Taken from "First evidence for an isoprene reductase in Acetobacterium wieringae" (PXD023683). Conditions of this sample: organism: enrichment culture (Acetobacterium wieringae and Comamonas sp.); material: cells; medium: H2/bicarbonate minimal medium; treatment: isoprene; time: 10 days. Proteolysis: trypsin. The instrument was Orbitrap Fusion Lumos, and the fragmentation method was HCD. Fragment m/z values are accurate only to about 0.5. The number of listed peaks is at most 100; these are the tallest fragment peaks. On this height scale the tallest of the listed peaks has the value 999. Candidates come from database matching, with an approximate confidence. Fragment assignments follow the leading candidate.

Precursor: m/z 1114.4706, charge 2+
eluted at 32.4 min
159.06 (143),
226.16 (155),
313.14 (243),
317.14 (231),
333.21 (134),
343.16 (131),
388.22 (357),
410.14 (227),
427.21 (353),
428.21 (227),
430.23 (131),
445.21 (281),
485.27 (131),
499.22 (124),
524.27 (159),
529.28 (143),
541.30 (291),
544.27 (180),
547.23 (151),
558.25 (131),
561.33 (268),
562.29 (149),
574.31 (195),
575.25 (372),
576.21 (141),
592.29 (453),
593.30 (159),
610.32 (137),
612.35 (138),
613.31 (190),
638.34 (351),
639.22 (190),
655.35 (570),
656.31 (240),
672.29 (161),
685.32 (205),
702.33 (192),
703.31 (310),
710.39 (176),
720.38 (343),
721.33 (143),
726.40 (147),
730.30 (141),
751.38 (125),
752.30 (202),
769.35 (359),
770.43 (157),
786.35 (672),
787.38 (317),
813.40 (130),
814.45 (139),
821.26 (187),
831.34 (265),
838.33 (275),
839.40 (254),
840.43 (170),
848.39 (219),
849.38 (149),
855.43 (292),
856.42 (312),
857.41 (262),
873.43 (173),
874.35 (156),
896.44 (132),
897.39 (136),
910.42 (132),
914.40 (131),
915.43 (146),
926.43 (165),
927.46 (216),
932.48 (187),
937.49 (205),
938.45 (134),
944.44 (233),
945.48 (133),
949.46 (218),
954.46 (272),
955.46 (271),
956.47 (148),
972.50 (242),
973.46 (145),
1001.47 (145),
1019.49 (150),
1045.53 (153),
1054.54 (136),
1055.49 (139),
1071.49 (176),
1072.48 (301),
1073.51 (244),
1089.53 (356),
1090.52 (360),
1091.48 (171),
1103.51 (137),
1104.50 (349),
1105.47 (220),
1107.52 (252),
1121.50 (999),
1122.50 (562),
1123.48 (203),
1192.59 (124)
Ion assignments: 896.44: y8, 1121.50: y10, 1192.59: y11, 317.14: b3, 388.22: b4, 445.21: b5, 592.29: b6, 720.38: b7, 848.39: b8, 949.46: b9, 1107.52: b11, 1103.51: y10-H2O, 1104.50: y10-NH3, 427.21: b5-H2O, 574.31: b6-H2O, 575.25: b6-NH3, 702.33: b7-H2O, 703.31: b7-NH3, 831.34: b8-NH3, 932.48: b9-NH3, 1019.49: b10-NH3, 1089.53: b11-H2O, 1090.52: b11-NH3, 576.21: b6-NH3 13C, 593.30: b6 13C, 721.33: b7 13C, 849.38: b8 13C, 1091.48: b11-NH3 13C, 1122.50: y10 13C
Matches:
- DSNAGFQQTSAPQSNNNMSVM, near certain, 99%
PTMs: none | Elemental formula: C88H138N28O36S2 | Monoisotopic mass: 2226.9270 Da | Precursor mass error: -0.2 ppm | Share of listed intensity explained: 36% | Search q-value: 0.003 | Observed mass: 2226.927 Da